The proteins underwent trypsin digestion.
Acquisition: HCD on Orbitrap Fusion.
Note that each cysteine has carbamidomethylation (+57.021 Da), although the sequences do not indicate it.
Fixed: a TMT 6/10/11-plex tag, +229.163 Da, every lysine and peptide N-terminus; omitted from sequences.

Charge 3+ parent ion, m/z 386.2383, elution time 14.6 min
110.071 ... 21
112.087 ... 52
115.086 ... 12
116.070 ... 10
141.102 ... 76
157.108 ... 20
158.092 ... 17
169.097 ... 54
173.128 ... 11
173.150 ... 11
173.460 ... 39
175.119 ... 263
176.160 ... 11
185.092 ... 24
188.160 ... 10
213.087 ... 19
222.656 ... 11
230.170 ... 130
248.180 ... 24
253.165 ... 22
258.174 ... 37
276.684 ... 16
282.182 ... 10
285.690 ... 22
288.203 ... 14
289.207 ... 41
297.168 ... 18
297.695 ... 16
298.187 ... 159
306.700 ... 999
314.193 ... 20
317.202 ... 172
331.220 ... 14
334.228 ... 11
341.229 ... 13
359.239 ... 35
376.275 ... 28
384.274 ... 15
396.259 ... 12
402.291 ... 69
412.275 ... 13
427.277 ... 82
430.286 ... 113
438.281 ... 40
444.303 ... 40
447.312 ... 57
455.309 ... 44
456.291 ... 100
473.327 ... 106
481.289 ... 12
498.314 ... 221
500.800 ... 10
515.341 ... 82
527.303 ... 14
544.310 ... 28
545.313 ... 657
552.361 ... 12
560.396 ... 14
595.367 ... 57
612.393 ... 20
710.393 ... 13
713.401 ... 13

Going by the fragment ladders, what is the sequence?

Neutral precursor mass: 1155.693 Da, from m/z 386.2383 at charge 3+.

The y series goes from the C-terminus, and its starting value is water plus a proton (19.018):
y1 175.119: +156.101 = R
y2 331.220: +156.101 = R
y3 444.303: +113.083 = L/I
y4 515.341: +71.038 = A
y5 612.393: +97.052 = P
Step from the final y ion to the whole peptide (MH+): 544.31 = an unresolved gap

From a start of one proton (1.007), the b ions read from the N-terminal end:
b1 317.202: +316.195 = S with the terminal +229.16
b2 430.286: +113.084 = L/I
b3 545.313: +115.027 = D
b5 713.401: +168.088 = a gap that fits A + P (order open)
Whole peptide (MH+, less water) minus the last b ion: 425.29 = an unresolved gap

Matched to SIDPALRR, 1155.693 Da calc. Caveat: nothing in these steps tells L from I.

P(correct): 0.99
Peak annotations: 112.09 (immonium R-NH3), 141.10 (internal-PA-CO), 157.11 (y1-H2O), 158.09 (y1-NH3), 169.10 (internal-PA), 175.12 (y1), 185.09 (internal-DP-CO), 213.09 (internal-DP), 222.66 (y3 2+), 230.17 (cleaved tag), 258.17 (y4 2+), 282.18 (internal-PAL), 289.21 (a1), 298.19 (y5-NH3 2+), 306.70 (y5 2+), 314.19 (y2-NH3), 317.20 (b1), 331.22 (y2), 341.23 (internal-ALR), 402.29 (a2), 412.28 (b2-H2O), 427.28 (y3-NH3), 430.29 (b2), 438.28 (internal-PALR), 444.30 (y3), 498.31 (y4-NH3), 515.34 (y4), 527.30 (b3-H2O), 545.31 (b3), 595.37 (y5-NH3), 612.39 (y5), 710.39 (y6-NH3), 713.40 (b5)